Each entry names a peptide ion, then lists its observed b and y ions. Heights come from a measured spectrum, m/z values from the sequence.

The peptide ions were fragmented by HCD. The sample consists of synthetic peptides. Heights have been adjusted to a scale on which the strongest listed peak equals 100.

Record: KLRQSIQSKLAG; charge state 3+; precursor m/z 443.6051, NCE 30
147.076 83 y2
260.160 12 y3
307.193 21 b5²⁺
363.735 56 b6²⁺
388.255 13 y4
427.764 23 b7²⁺
471.280 42 b8²⁺
475.287 56 y5
535.327 88 b9²⁺
544.315 31 y10²⁺
591.870 67 b10²⁺
600.857 100 y11²⁺
603.346 60 y6
613.378 25 b5
716.430 12 y7
726.462 31 b6
854.521 17 b7
941.553 17 b8

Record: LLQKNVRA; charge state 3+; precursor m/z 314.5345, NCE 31
227.175 3 b2
246.156 21 y2
294.185 9 y5²⁺
345.224 32 y3
358.214 6 y6²⁺
414.756 10 y7²⁺
459.267 87 y4
587.362 100 y5
715.421 19 y6

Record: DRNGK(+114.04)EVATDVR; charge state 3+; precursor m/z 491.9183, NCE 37
175.119 15 y1
272.135 4 b2
274.187 100 y2
343.172 3 b5²⁺
386.178 3 b3
389.214 6 y3
407.694 3 b6²⁺
443.200 11 b4
457.228 1 b7²⁺
490.262 19 y4
561.299 54 y5
660.367 22 y6
685.338 7 b5
789.410 11 y7
814.380 12 b6

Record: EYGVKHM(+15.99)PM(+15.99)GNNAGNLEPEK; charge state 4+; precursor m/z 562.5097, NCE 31
147.113 13 y1
187.108 2 y3²⁺
276.155 7 y2
293.113 3 b2
308.171 1 y5²⁺
350.135 4 b3
365.193 1 y6²⁺
373.208 100 y3
431.200 6 b7²⁺
449.203 3 b4
464.201 2 b12³⁺
502.251 16 y4
581.755 2 b10²⁺
600.279 1 y16³⁺
615.335 21 y5
638.776 10 b11²⁺
695.798 65 b12²⁺
729.378 20 y6
731.316 3 b13²⁺
759.827 4 b14²⁺
767.337 1 y14²⁺
786.399 47 y7
816.848 9 b15²⁺
857.436 2 y8
861.392 4 b7

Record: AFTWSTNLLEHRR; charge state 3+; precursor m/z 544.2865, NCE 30
175.119 6 y1
219.113 15 b2
320.160 4 b3
468.279 4 y3
469.270 2 y7²⁺
519.794 8 y8²⁺
563.310 61 y9²⁺
656.349 57 y10²⁺
706.873 100 y11²⁺
780.408 5 y12²⁺

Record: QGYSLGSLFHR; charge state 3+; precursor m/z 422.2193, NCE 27
156.593 4 y2²⁺
175.119 20 y1
186.087 3 b2
230.127 10 y3²⁺
286.669 14 y4²⁺
312.178 34 y2
330.185 16 y5²⁺
349.151 3 b3
358.696 66 y6²⁺
415.238 27 y7²⁺
436.183 2 b4
458.754 30 y8²⁺
459.246 100 y3
540.285 3 y9²⁺
568.796 3 y10²⁺
572.330 26 y4
659.362 17 y5
716.384 65 y6
829.468 7 y7
916.500 5 y8

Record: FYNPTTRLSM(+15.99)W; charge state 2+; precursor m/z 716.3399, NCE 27
205.097 7 y1
311.139 40 b2
352.133 8 y2
425.182 28 b3
439.165 4 y3
504.253 20 y8²⁺
561.274 24 y9²⁺
614.295 3 b10²⁺
642.806 3 y10²⁺
708.350 5 y5
809.397 7 y6
880.431 3 b7
910.445 9 y7
993.515 6 b8
1007.498 100 y8
1080.547 6 b9
1121.541 40 y9
1227.583 4 b10
1284.604 2 y10

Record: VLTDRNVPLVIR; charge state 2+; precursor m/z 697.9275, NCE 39
175.119 100 y1
213.160 17 b2
288.203 10 y2
387.271 4 y3
399.727 4 b7²⁺
448.253 6 b8²⁺
483.814 31 y8²⁺
500.355 2 y4
541.327 2 y9²⁺
585.336 6 b5
591.851 4 y10²⁺
597.408 36 y5
696.477 9 y6
699.378 11 b6
798.447 16 b7
810.520 12 y7
895.500 3 b8
1008.584 17 b9
1107.652 9 b10
1220.736 3 b11

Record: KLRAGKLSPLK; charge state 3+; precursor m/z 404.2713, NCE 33
147.113 100 y1
242.186 5 b2
260.197 28 y2
263.677 3 b5²⁺
327.724 8 b6²⁺
357.250 63 y3
371.745 2 y7²⁺
384.266 17 b7²⁺
427.782 28 b8²⁺
444.282 57 y4
476.309 18 b9²⁺
485.314 12 y9²⁺
526.346 88 b5
532.851 18 b10²⁺
541.856 85 y10²⁺
557.366 13 y5
654.441 27 b6
742.482 3 y7
767.525 12 b7
813.519 3 y8
854.557 8 b8

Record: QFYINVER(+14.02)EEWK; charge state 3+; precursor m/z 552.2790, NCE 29
147.113 9 y1
276.134 1 b2
333.192 19 y2
381.201 2 y5²⁺
445.722 5 y6²⁺
495.256 8 y7²⁺
552.282 100 b4
608.820 56 y9²⁺
690.351 61 y10²⁺
754.862 5 b11²⁺
763.886 10 y11²⁺
890.437 4 y6
989.505 3 y7
1103.548 4 y8

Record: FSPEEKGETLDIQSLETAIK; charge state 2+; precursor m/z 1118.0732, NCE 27
432.282 14 y4
823.454 14 y15²⁺
1001.023 100 y18²⁺
1002.583 14 y9
1117.610 29 y10
1233.563 14 b11
1331.742 14 y12
1517.806 57 y14

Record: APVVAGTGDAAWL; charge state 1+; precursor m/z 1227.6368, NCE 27
268.166 8 b3
367.234 30 b4
438.271 38 b5
495.293 14 b6
596.340 14 b7
653.362 8 b8
768.389 46 b9
790.373 17 y8
839.426 64 b10
861.410 16 y9
910.463 100 b11
960.479 9 y10
1096.542 60 b12

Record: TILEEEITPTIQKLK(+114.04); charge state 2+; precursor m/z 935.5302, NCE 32
215.139 52 b2
261.156 18 y1
328.223 16 b3
374.240 14 y2
457.266 16 b4
471.293 3 y7²⁺
502.335 37 y3
521.816 1 y8²⁺
586.308 13 b5
630.393 19 y4
715.351 22 b6
743.477 12 y5
828.435 4 b7
844.525 7 y6
929.483 4 b8
941.578 100 y7
1042.625 63 y8
1155.710 19 y9
1284.752 13 y10
1413.795 13 y11
1542.837 7 y12
1609.905 2 b14
1655.921 5 y13

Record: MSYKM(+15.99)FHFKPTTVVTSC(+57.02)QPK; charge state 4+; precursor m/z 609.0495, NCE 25
147.113 3 y1
244.166 6 y2
310.147 5 y5²⁺
360.671 15 y6²⁺
372.224 2 y3
410.205 10 y7²⁺
459.739 1 y8²⁺
471.204 2 b7²⁺
505.909 2 b12³⁺
532.255 13 y4
538.932 15 b13³⁺
571.955 10 b14³⁺
605.637 5 b15³⁺
609.313 55 y11²⁺
619.287 39 y5
634.648 2 b16³⁺
707.836 3 b11²⁺
720.334 100 y6
739.039 2 y18³⁺
758.360 13 b12²⁺
768.050 4 y19³⁺
807.894 58 b13²⁺
819.403 35 y7
857.428 16 b14²⁺
907.952 2 b15²⁺
918.471 4 y8
1019.519 2 y9
1088.469 2 b8